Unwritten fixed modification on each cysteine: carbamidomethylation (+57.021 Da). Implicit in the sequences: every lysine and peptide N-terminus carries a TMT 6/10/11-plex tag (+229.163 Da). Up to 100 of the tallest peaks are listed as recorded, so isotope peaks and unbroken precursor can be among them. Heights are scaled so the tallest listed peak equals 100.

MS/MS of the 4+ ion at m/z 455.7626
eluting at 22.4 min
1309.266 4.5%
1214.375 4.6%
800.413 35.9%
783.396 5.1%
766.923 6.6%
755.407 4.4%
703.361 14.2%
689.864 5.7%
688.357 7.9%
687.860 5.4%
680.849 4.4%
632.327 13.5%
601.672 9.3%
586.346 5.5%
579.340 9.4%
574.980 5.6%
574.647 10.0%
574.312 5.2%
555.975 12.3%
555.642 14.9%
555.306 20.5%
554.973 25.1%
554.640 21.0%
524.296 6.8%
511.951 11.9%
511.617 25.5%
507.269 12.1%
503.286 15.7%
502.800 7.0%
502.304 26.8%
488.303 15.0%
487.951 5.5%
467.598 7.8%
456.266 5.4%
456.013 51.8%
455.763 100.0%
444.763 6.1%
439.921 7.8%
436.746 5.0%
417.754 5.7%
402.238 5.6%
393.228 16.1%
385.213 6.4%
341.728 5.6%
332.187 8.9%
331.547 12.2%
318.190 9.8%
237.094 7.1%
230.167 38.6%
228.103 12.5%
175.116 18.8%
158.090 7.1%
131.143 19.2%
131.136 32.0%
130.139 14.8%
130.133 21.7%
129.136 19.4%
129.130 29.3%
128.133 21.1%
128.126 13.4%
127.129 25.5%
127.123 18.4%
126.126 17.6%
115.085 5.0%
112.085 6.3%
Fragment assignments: 112.085 -> imm. R-NH3 | 126.126 -> reporter ion | 127.123 -> reporter ion | 127.129 -> reporter ion | 128.126 -> reporter ion | 128.133 -> reporter ion | 129.130 -> reporter ion | 129.136 -> reporter ion | 130.133 -> reporter ion | 130.139 -> reporter ion | 131.136 -> reporter ion | 131.143 -> reporter ion | 158.090 -> y1-NH3 | 175.116 -> y1 | 230.167 -> whole tag | 332.187 -> b3^2 | 385.213 -> y3-NH3 | 393.228 -> b1 | 402.238 -> y3 | 439.921 -> b7^3 | 455.763 -> precursor^4 | 456.013 -> precursor^4 M+1 | 456.266 -> precursor^4 M+2 | 502.304 -> b4-NH3^2 | 503.286 -> y4 | 507.269 -> b2 | 511.617 -> b9^3 | 511.951 -> b9^3 M+1 | 579.340 -> y8^2 | 586.346 -> b6-NH3^2 | 632.327 -> y5 | 703.361 -> y6 | 766.923 -> b9^2 | 800.413 -> y7
Likeliest peptide: YNRKPAETNLR
Match probability: 0.99
Elemental formula: C74[13C]8H136N22[15N]2O22
Theoretical neutral mass: 1819.0470 Da
Precursor mass error: -14.1 ppm
Backbone bonds with an ion: 10 of 10
Measured neutral mass: 1819.021 Da
Residues the ladder does not order: none

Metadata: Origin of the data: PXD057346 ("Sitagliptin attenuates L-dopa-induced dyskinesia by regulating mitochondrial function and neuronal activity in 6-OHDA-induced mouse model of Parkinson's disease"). Material from Mus musculus was analysed. Recorded for this sample: run type: fraction series; material: striatum; mixed conditions: vehicle + L-dopa and sitagliptin + L-dopa; fraction: fraction 09. Proteins were proteolysed with trypsin. The instrument in this experiment was Orbitrap Exploris 240; ions were fragmented by HCD.